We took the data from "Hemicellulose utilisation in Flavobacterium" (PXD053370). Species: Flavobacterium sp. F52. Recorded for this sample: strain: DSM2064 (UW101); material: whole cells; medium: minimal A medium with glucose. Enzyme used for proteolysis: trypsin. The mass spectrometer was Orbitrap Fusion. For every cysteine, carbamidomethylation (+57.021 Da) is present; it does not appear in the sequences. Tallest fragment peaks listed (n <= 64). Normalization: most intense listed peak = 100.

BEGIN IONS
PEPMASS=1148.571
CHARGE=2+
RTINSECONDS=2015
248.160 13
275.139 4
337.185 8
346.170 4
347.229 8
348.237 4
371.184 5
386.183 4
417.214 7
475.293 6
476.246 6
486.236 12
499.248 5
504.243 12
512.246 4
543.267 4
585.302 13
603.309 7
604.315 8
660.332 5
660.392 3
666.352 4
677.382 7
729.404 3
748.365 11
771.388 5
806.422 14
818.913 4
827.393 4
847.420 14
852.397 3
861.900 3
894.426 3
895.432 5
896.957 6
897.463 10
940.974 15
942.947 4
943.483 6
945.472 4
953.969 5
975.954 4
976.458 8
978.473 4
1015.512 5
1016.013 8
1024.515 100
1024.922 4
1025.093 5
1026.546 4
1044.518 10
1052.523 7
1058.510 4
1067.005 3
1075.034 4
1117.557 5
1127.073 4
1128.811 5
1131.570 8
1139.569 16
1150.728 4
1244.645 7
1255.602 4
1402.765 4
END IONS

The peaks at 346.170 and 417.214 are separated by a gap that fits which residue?
The separation is 71.044, consistent with alanine (A) at residue mass 71.037.

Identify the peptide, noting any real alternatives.
FTPASVGSFTGSITHETTGAVTK, probability 0.99

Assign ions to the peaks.
1024.515: y21^2
1139.569: precursor-H2O^2
806.422: y8
847.420: y17^2
585.302: b6-H2O
248.160: y2
486.236: b5-H2O
504.243: b5
1044.518: y10
897.463: y18^2 iso1
347.229: y3
1016.013: y21-H2O^2 iso1
603.309: b6
677.382: y7
417.214: b4
1244.645: y12
475.293: y5
476.246: a5
896.957: y18^2
943.483: y9
499.248: internal PASVGS
1015.512: y21-H2O^2
660.332: b7
1075.034: y22^2
346.170: b3
818.913: y16^2
894.426: b9

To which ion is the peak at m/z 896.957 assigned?
m/z 896.957, ion y18^2, the last 18 residues (VGSFTGSITHETTGAVTK), charge 2+.

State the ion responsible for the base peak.
The ion y21^2 accounts for m/z 1024.515: the last 21 residues (PASVGSFTGSITHETTGAVTK), charge 2+.

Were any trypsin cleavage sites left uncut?
None present.